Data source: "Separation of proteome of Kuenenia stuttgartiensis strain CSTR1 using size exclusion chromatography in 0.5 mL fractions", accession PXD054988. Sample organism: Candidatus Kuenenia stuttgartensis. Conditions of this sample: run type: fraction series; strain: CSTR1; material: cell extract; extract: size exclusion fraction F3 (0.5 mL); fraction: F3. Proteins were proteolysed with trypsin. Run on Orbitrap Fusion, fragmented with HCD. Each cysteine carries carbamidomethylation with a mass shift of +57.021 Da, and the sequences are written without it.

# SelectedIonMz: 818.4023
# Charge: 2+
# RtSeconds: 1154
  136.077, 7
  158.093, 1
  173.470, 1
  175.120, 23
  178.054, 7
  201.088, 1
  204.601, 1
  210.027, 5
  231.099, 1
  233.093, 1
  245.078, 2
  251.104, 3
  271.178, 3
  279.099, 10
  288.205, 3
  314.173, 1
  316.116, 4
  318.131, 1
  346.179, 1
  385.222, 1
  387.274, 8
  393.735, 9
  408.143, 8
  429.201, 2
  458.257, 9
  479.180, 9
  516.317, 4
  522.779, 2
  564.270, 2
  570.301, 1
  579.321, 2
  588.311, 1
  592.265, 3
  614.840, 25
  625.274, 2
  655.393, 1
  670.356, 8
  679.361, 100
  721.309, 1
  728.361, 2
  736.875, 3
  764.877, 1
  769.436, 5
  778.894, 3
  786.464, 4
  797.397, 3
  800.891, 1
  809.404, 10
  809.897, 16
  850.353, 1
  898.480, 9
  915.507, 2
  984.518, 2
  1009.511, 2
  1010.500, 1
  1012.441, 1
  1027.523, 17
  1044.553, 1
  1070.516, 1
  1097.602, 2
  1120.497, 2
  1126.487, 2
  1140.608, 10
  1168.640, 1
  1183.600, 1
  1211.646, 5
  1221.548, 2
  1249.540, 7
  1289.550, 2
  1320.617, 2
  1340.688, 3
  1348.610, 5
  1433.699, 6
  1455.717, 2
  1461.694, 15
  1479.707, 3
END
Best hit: YDEALEENREVLR
Confidence: 99%
Other contenders: none
PTMs: none
Formula: C69H110N20O26
Monoisotopic mass: 1634.7900 Da
Error: +0.0 ppm
Matched intensity: 89%
Bonds covered: 11 of 12
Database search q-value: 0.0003
Observed mass: 1634.790 Da
Interpreted peaks: 136.077 [imm Y] | 158.093 [y1-NH3] | 175.120 [y1] | 201.088 [internal-EA] | 245.078 [internal-DE] | 251.104 [a2] | 271.178 [y2-NH3] | 279.099 [b2] | 288.205 [y2] | 314.173 [internal-EAL] | 316.116 [internal-DEA] | 385.222 [y6-NH3(2+)] | 387.274 [y3] | 393.735 [y6(2+)] | 408.143 [b3] | 429.201 [internal-DEAL] | 458.257 [y7(2+)] | 479.180 [b4] | 516.317 [y4] | 522.779 [y8(2+)] | 564.270 [a5] | 579.321 [y9(2+)] | 592.265 [b5] | 614.840 [y10(2+)] | 625.274 [b10(2+)] | 655.393 [y5-NH3] | 670.356 [y11-H2O(2+)] | 679.361 [y11(2+)] | 721.309 [b6] | 728.361 [y12-NH3(2+)] | 736.875 [y12(2+)] | 769.436 [y6-NH3] | 786.464 [y6] | 809.404 [prec-H2O(2+)] | 809.897 [prec-NH3(2+)] | 850.353 [b7] | 898.480 [y7-NH3] | 915.507 [y7] | 1027.523 [y8-NH3] | 1044.553 [y8] | 1120.497 [b9] | 1140.608 [y9-NH3] | 1211.646 [y10-NH3] | 1221.548 [a10] | 1249.540 [b10] | 1320.617 [a11] | 1340.688 [y11-NH3] | 1348.610 [b11] | 1433.699 [a12] | 1455.717 [y12-NH3] | 1461.694 [b12]